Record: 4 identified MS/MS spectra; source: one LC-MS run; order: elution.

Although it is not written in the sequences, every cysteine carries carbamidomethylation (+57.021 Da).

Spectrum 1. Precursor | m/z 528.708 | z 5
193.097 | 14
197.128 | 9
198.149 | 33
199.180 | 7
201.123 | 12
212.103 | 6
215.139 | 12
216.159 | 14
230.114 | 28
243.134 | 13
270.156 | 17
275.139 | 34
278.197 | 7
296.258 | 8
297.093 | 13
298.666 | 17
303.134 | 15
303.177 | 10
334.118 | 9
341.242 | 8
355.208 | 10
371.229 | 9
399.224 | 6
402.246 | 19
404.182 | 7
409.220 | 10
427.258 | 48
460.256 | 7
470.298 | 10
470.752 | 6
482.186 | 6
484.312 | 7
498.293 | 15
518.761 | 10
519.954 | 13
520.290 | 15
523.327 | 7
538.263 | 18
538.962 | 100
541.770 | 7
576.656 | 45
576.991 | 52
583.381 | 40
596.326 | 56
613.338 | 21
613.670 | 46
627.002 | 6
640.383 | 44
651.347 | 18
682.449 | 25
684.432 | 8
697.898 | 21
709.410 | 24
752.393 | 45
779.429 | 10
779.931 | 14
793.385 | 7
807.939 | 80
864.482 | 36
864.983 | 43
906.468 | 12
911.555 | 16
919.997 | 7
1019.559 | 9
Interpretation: IKELVVTQLGYDTRVTILGHVQR picked at isotope +1
Chance of being right: 90%
Fragment annotation: 303.18 (y2); 402.25 (y3); 270.16 (y4 2+); 596.33 (y5); 298.67 (y5 2+); 709.41 (y6); 355.21 (y6 2+); 640.38 (y11 2+); 427.26 (y11 3+); 697.90 (y12 2+); 779.43 (y13 2+); 519.95 (y13 3+); 807.94 (y14 2+); 538.96 (y14 3+); 864.48 (y15 2+); 576.66 (y15 3+); 371.23 (b3); 484.31 (b4); 583.38 (b5); 682.45 (b6); 911.56 (b8); 920.00 (y16-NH3 2+); 1019.56 (y18-H2O 2+); 197.13 (TI-H2O internal); 201.12 (VT internal); 212.10 (TQ-H2O internal); 215.14 (TI internal); 230.11 (TQ internal); 243.13 (EL internal); 470.30 (KELV internal); 520.29 (y13 3+ isotope); 576.99 (y15 3+ isotope); 779.93 (y13 2+ isotope); 864.98 (y15 2+ isotope)

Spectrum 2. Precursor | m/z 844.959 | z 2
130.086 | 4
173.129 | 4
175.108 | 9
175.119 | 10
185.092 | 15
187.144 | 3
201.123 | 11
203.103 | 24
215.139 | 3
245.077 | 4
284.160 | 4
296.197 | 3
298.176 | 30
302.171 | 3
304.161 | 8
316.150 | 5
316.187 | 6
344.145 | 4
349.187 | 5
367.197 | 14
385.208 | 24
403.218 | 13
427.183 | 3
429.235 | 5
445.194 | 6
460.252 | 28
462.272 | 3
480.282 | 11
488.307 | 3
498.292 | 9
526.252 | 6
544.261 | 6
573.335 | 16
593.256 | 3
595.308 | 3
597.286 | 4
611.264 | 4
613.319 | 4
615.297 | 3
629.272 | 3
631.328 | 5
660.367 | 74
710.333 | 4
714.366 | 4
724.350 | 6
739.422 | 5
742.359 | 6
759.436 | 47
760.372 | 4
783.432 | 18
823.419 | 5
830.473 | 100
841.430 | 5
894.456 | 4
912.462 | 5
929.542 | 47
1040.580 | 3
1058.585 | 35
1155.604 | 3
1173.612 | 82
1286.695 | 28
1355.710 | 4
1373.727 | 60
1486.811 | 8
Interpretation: TTISLDEVAVSLGVER
Chance of being right: 99%
Fragment annotation: 175.12 (y1); 304.16 (y2); 460.25 (y4); 573.34 (y5); 660.37 (y6); 759.44 (y7); 830.47 (y8); 929.54 (y9); 1058.59 (y10); 1173.61 (y11); 1373.73 (y13); 1486.81 (y14); 203.10 (b2); 316.19 (b3); 403.22 (b4); 631.33 (b6); 760.37 (b7); 1286.70 (b13); 1040.58 (y10-H2O); 1155.60 (y11-H2O); 1355.71 (y13-H2O); 185.09 (b2-H2O); 298.18 (b3-H2O); 385.21 (b4-H2O); 498.29 (b5-H2O); 613.32 (b6-H2O); 742.36 (b7-H2O); 841.43 (b8-H2O); 912.46 (b9-H2O); 175.11 (a2); 173.13 (IS-CO internal); 187.14 (TI-CO internal); 201.12 (IS internal); 215.14 (TI internal); 245.08 (DE internal); 284.16 (TIS-H2O internal); 302.17 (TIS internal); 316.15 (SLD internal); 344.15 (DEV internal); 429.24 (ISLD internal); 445.19 (SLDE internal)

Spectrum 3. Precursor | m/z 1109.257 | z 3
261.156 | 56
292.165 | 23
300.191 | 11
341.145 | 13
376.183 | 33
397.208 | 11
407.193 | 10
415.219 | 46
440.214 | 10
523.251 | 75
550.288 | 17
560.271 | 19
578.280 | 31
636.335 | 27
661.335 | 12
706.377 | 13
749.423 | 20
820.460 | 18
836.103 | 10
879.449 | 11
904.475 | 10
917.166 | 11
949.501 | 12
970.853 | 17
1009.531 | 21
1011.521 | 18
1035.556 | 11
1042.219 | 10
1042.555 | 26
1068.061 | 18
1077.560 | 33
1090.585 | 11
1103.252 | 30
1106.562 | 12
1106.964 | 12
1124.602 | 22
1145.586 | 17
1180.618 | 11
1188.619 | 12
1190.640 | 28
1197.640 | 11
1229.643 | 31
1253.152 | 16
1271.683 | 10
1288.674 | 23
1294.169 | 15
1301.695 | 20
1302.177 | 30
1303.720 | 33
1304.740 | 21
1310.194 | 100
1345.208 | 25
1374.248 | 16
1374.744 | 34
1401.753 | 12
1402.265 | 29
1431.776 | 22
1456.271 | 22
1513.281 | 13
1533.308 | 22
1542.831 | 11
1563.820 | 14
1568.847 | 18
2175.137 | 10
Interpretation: SIVDYKPNLDLLEQQHQLIQEALIFDNK picked at isotope +1
Chance of being right: 90%
Fragment annotation: 261.16 (y2); 376.18 (y3); 523.25 (y4); 636.34 (y5); 749.42 (y6); 820.46 (y7); 949.50 (y8); 1077.56 (y9); 1190.64 (y10); 1303.72 (y11); 1431.78 (y12); 1568.85 (y13); 1090.59 (y18 2+); 1310.19 (y22 2+); 1374.25 (y23 2+); 1513.28 (y25 2+); 1042.22 (y26 3+); 300.19 (b3); 415.22 (b4); 578.28 (b5); 706.38 (b6); 1145.59 (b10); 1011.52 (b17 2+); 1068.06 (b18 2+); 1124.60 (b19 2+); 1188.62 (b20 2+); 1253.15 (b21 2+); 1288.67 (b22 2+); 1345.21 (b23 2+); 1401.75 (b24 2+); 904.48 (y15-NH3 2+); 1301.70 (y22-NH3 2+); 397.21 (b4-H2O); 560.27 (b5-H2O); 550.29 (a5); 1103.25 (precursor-NH3 3+); 292.17 (YK internal); 407.19 (DYK internal); 440.21 (PNLD internal); 1042.56 (y26 3+ isotope); 1374.74 (y23 2+ isotope); 1402.27 (b24 2+ isotope)

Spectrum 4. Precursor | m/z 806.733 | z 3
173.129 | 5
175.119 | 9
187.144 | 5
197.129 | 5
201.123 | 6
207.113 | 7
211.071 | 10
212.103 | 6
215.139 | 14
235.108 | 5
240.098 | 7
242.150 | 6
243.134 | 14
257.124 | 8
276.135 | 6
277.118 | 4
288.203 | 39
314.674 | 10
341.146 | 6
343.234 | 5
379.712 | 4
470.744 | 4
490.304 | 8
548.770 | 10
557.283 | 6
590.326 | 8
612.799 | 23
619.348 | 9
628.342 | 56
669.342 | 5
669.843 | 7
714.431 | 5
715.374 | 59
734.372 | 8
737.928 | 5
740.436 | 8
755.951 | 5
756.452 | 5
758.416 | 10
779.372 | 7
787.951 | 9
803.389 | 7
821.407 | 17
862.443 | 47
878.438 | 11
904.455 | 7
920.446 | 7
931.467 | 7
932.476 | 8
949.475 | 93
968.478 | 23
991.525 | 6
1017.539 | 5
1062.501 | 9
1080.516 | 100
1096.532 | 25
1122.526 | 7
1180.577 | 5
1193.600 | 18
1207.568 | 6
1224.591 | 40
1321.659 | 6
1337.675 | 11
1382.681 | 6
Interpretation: KTLFEDSFQQIMSFSPQDLR picked at isotope +1
Chance of being right: 90%
Fragment annotation: 175.12 (y1); 288.20 (y2); 628.34 (y5); 314.67 (y5 2+); 715.37 (y6); 862.44 (y7); 949.48 (y8); 1080.52 (y9); 1193.60 (y10); 1321.66 (y11); 343.23 (b3); 490.30 (b4); 619.35 (b5); 734.37 (b6); 821.41 (b7); 968.48 (b8); 1096.53 (b9); 548.77 (b9 2+); 1224.59 (b10); 612.80 (b10 2+); 1337.68 (b11); 669.34 (b11 2+); 931.47 (y8-H2O); 1062.50 (y9-H2O); 803.39 (b7-H2O); 1207.57 (b10-NH3); 187.14 (TL-CO internal); 197.13 (TL-H2O internal); 207.11 (SF-CO internal); 215.14 (TL internal); 235.11 (SF internal); 242.15 (QI internal); 257.12 (QQ internal); 276.14 (FQ internal); 277.12 (FE internal); 341.15 (PQD internal); 669.84 (b11 2+ isotope); 932.48 (y8-H2O isotope)

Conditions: Species of origin: Homo sapiens. Recorded for this sample: strain: A549; material: cells; treatment: TNF-alpha; extract: FLAG-TNF receptor complex pull-down, in-gel digestion; method: SILAC labelling; fraction: 4. The protease used was trypsin. The method of fragmentation was HCD.